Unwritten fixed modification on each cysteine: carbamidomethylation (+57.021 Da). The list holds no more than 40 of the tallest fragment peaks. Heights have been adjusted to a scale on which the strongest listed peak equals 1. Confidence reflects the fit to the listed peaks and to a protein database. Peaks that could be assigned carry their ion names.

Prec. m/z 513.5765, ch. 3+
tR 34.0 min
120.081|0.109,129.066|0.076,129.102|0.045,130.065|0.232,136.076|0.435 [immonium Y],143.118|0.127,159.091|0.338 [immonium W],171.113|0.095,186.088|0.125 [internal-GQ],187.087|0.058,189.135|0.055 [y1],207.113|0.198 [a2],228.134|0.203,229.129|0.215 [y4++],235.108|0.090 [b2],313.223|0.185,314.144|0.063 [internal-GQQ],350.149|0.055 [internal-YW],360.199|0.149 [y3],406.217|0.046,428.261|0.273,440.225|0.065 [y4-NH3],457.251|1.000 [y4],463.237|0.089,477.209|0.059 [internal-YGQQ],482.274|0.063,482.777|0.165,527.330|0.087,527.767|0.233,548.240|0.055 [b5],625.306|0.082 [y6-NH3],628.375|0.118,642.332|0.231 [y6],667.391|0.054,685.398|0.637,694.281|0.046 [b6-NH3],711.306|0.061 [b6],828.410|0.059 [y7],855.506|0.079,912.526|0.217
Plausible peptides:
- AYGQQYWGQPGNR(me) [0.99]
Precursor mass error: +0.9 ppm; Intensity explained: 51%; Cleavages seen: 7 of 12; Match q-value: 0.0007; Source protein: Heterogeneous nuclear ribonucleoprotein U-like protein 2 (HNRNPUL2, Q1KMD3); Species: Homo sapiens; Neutral mass: 1537.708 Da; Stretches of unproven order: A1-Y2, G3-Q5, G8-Q9, G11-N12

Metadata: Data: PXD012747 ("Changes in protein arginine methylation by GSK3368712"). Material from Homo sapiens was analysed. Protease for the digest: trypsin. Acquired with HCD fragmentation.